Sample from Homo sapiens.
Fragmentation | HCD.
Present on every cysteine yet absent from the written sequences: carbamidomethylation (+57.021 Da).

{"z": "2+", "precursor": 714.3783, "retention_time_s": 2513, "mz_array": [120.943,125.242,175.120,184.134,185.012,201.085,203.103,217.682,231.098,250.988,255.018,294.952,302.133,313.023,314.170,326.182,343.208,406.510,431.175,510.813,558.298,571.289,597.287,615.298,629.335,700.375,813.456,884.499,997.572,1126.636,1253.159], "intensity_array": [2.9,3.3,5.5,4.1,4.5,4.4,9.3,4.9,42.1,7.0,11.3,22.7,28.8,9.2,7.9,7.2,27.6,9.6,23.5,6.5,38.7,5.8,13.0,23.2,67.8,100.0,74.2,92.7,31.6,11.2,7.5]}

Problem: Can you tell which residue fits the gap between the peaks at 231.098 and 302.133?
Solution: The step is 71.035; alanine (A) has residue mass 71.037 and matches it.

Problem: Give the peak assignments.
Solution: y1 at 175.120 | y3 at 343.208 | y5 at 558.298 | y6 at 629.335 | y7 at 700.375 | y8 at 813.456 | y9 at 884.499 | y10 at 997.572 | y11 at 1126.636 | b2 at 231.098 | b3 at 302.133 | b4 at 431.175 | b6 at 615.298 | y3-17 at 326.182 | b6-18 at 597.287 | a2 at 203.103 | EA internal at 201.085 | AEL internal at 314.170

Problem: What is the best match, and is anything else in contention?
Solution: TEAELALAASQPAR (confidence 0.99)

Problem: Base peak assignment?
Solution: What appears at m/z 700.375 is y7, namely the last 7 residues (AASQPAR), charge 1+.

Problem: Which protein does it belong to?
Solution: Zinc finger protein 18 (ZNF18, P17022), residues 188 to 201.

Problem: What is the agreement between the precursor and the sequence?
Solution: Error in ppm: +0.3 (calculated m/z 714.3781).

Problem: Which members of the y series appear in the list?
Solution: y1, y3, y5, y6, y7, y8, y9, y10 and y11.